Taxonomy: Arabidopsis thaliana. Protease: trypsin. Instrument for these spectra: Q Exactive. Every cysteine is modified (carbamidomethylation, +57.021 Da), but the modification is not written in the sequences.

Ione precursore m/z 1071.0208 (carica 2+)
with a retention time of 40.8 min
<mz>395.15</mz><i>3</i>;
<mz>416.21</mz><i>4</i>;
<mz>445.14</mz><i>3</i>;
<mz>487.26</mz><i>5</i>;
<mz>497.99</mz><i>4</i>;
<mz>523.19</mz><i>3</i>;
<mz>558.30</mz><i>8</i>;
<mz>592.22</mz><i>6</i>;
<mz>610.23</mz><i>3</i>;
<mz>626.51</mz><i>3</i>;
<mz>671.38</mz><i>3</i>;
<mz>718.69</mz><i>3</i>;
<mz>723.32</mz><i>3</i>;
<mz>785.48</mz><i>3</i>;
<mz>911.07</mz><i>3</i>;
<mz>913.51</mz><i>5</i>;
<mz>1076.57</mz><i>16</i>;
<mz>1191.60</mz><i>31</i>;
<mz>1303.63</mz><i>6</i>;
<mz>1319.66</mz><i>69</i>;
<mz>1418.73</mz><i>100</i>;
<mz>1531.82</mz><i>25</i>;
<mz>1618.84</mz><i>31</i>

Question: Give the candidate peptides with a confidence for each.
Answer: {"FCSQSIVQDYELLAASGPR": 0.99}

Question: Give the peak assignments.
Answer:
416.21	int. SQSI
487.26	y5
523.19	b4
558.30	y6
592.22	b5-H2O
610.23	b5
671.38	y7
723.32	b6
913.51	y9
1076.57	y10
1191.60	y11
1319.66	y12
1418.73	y13
1531.82	y14
1618.84	y15

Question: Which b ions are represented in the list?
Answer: b4, b5 and b6.